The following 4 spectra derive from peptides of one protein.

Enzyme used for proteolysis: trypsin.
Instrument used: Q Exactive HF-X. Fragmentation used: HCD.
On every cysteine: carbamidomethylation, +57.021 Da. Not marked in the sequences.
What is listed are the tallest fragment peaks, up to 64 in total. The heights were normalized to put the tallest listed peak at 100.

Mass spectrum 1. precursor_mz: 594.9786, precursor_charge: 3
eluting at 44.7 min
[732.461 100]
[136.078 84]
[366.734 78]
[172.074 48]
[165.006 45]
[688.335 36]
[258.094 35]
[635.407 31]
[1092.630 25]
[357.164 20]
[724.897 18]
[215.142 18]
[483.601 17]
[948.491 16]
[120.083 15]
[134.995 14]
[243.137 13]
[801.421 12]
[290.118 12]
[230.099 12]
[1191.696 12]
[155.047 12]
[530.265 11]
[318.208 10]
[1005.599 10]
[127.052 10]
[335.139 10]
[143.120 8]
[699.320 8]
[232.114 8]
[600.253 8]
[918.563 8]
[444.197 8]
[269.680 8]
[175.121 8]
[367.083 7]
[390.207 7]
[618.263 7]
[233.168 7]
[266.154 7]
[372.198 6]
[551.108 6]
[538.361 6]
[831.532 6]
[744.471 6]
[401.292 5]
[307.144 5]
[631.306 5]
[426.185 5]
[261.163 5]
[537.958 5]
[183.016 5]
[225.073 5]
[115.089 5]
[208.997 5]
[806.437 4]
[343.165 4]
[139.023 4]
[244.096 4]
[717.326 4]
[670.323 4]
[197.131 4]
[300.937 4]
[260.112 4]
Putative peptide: GNYPCVSSSVPPHLLR (confident)
Peak identities:
Y immonium: 136.078
b2-17: 155.047
b2: 172.074
y1: 175.121
int. VP: 197.131
int. PC-28: 230.099
int. CV-28: 232.114
int. PC: 258.094
int. CV: 260.112
y4-17^2+: 261.163
y4^2+: 269.680
a3: 307.144
y5^2+: 318.208
b3: 335.139
int. PCV: 357.164
y6^2+: 366.734
y3: 401.292
int. PCVS: 444.197
y13^3+: 483.601
y14^3+: 537.958
int. PCVSSS: 618.263
y5: 635.407
y13^2+: 724.897
y6: 732.461
y7: 831.532
y8: 918.563
y9: 1005.599
y10: 1092.630
y11: 1191.696
Probable co-eluting peptide: EIFLGTPEER (2+, m/z 595.81): b2 243.137, b3 390.207, y4 530.265, y6 688.335, y7 801.421, y8 948.491

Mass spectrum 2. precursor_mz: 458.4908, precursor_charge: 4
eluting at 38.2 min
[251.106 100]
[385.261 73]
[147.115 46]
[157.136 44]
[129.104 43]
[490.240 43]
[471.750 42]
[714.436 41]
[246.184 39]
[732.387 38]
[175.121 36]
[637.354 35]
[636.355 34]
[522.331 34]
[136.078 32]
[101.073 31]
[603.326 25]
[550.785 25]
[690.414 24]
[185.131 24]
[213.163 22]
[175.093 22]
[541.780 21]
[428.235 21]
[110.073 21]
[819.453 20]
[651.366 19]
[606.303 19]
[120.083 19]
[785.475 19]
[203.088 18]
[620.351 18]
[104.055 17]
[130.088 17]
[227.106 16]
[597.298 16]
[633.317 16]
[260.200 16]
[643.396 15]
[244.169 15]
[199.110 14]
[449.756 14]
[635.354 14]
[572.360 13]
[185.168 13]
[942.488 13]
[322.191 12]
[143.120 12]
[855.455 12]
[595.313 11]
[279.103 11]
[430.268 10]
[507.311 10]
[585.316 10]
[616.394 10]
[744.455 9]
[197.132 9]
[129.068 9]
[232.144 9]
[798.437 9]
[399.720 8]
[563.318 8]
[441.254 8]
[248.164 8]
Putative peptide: KMTELQGTSGFEHPIR (confident)
Peak identities:
Q immonium: 101.073
M immonium: 104.055
H immonium: 110.073
F immonium: 120.083
y1: 175.121
y3: 385.261
y6^2+: 399.720
y7^2+: 428.235
y8^2+: 471.750
b4: 490.240
y10-18^2+: 541.780
y10^2+: 550.785
b5-18: 585.316
b5: 603.326
y11-17^2+: 606.303
y5: 651.366
y6: 798.437
y7: 855.455
y8: 942.488

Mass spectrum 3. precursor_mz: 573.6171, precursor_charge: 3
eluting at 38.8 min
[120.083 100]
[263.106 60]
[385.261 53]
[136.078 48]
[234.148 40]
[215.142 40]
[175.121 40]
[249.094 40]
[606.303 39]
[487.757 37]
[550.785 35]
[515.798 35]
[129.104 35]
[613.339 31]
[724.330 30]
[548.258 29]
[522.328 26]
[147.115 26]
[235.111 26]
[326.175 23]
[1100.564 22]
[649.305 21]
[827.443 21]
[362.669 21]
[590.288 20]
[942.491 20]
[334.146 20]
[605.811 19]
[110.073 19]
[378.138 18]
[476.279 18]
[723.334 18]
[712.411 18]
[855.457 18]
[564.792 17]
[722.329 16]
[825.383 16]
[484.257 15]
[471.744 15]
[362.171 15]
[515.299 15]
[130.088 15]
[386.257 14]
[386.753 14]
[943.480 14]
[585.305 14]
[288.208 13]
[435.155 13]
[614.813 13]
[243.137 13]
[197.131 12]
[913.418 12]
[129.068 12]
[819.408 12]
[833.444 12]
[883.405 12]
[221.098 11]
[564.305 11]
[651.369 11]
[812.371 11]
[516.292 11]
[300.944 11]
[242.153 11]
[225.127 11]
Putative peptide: M(+15.99)TELQGTSGFEHPIR (confident)
Peak identities:
H immonium: 110.073
F immonium: 120.083
y1: 175.121
a2: 221.098
b2: 249.094
y2: 288.208
int. GFE: 334.146
b3: 378.138
y3: 385.261
y8^2+: 471.744
y10^2+: 550.785
y11-18^2+: 605.811
y11-17^2+: 606.303
y11^2+: 614.813
y5: 651.369
y7: 855.457
y8: 942.491
y10: 1100.564
Probable co-eluting peptide: GDFDVHLESK (2+, m/z 573.78): y1 147.115, y2 234.148, b4 435.155, y4 476.279, y5 613.339, y6 712.411, b8 913.418

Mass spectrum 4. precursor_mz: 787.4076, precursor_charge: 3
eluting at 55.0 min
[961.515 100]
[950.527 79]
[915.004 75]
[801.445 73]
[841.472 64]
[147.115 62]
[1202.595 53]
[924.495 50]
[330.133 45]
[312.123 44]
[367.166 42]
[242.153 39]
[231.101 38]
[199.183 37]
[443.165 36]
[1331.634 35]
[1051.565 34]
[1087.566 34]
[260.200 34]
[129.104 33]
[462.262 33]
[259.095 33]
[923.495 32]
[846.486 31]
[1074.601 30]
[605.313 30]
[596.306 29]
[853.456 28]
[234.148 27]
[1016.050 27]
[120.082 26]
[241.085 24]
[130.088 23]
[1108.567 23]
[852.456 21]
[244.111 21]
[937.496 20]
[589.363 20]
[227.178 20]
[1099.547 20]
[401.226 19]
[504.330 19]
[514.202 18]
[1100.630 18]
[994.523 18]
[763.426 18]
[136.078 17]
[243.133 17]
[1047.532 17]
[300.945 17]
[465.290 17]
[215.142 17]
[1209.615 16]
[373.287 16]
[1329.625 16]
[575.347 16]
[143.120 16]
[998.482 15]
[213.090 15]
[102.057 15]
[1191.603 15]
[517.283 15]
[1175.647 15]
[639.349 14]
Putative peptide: EEAMAFGVRPGDSIVPDVETIK (confident)
Peak identities:
a1: 102.057
F immonium: 120.082
y1-18: 129.104
y1-17: 130.088
y1: 147.115
int. PD: 213.090
int. TI: 215.142
a2: 231.101
b2-18: 241.085
b2: 259.095
y2: 260.200
b3-18: 312.123
b3: 330.133
y7^2+: 401.226
b4-18: 443.165
b5-18: 514.202
y5: 589.363
y14^2+: 763.426
y7: 801.445
y16^2+: 841.472
y17^2+: 915.004
y18^2+: 950.527
y19^2+: 1016.050
y20^2+: 1051.565
y10: 1100.630
Probable co-eluting peptide: AGLEDYANYIDLSK (2+, m/z 786.39): y2 234.148, b3 242.153, y4 462.262, y5 575.347, y7 852.456, y8 923.495

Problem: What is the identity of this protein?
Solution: Glutamyl aminopeptidase (pepA, A0AAW9KAD4, Carnobacterium maltaromaticum).

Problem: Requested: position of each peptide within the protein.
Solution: KMTELQGTSGFEHPIR (11-26), MTELQGTSGFEHPIR (12-26), GNYPCVSSSVPPHLLR (109-124), EEAMAFGVRPGDSIVPDVETIK (148-169).

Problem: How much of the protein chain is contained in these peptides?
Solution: 15% of the protein: 54 of 359 residues.